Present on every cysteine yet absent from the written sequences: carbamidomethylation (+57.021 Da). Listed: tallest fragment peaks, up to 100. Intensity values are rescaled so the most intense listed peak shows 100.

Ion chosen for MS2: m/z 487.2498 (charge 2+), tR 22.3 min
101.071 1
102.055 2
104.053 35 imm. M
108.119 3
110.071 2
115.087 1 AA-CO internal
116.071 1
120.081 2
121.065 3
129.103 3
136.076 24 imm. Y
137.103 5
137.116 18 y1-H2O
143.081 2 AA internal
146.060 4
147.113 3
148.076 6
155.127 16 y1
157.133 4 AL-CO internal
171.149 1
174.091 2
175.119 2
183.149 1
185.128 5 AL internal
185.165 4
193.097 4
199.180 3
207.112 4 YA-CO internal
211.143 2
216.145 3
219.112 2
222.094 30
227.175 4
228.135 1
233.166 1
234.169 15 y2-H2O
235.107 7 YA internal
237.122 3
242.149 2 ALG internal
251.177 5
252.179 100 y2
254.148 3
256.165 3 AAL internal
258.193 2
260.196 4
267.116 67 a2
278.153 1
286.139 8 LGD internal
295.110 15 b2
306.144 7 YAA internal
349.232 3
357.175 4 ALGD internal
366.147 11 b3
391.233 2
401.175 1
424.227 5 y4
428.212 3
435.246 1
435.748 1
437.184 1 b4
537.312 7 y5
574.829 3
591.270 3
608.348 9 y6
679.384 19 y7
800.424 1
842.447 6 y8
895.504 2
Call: MYAALGDPK(+8.01), 99%
PTMs: a heavy SILAC label on K9 | Elemental formula: C37[13C]6H68N8[15N]2O13S | Calculated mass: 972.4830 Da | Precursor mass error: +2.1 ppm | Explained intensity: 75% | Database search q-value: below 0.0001 | Protein: DNA-dependent protein kinase catalytic subunit (PRKDC, P78527) | Protein positions: 3613-3621 | Precursor neutral mass: 972.485 Da | Stretches of unproven order: G6-D7

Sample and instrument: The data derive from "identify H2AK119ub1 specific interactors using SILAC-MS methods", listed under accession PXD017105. The specimen is from Homo sapiens. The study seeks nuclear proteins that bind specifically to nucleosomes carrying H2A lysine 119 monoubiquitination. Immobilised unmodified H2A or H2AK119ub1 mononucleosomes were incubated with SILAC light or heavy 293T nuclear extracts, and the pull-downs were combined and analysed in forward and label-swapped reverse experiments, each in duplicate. Sample conditions: strain: HEK293T; material: nuclear extract pull-down; extract: mononucleosome pull-down, in-gel digest; bait: H2AK119ub1 mononucleosome and unmodified H2A mononucleosome mixed. Enzyme: trypsin. Note that the data were acquired on Q Exactive with HCD fragmentation.